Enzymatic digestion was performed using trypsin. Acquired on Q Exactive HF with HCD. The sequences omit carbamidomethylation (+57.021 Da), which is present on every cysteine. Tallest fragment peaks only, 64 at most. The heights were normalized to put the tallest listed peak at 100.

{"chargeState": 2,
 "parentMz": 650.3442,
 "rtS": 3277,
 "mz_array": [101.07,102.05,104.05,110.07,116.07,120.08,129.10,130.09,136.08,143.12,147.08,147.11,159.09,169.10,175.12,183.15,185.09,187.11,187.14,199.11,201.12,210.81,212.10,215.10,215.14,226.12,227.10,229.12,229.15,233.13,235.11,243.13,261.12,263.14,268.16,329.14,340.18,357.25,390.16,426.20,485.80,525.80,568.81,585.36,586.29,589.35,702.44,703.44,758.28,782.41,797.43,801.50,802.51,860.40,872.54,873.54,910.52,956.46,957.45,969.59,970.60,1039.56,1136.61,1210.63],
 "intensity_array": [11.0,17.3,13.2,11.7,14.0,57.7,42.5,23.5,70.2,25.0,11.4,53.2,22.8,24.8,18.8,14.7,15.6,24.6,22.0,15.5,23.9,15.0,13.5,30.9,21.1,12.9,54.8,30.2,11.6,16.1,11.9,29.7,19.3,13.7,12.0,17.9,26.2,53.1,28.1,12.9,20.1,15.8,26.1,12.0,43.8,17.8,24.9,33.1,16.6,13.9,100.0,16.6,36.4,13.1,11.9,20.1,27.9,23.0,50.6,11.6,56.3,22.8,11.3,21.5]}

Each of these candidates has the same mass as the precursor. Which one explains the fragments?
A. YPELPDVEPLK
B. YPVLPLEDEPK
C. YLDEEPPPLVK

Select A (YPELPDVEPLK).

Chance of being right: 99%
Fragment matches: 102.05: immonium E, 129.10: y1-H2O, 130.09: y1-NH3, 136.08: immonium Y, 147.11: y1, 233.13: a2, 261.12: b2, 340.18: internal PEL, 357.25: y3, 390.16: b3, 568.81: y10²⁺, 585.36: y5, 797.43: y7, 910.52: y8, 1039.56: y9, 1136.61: y10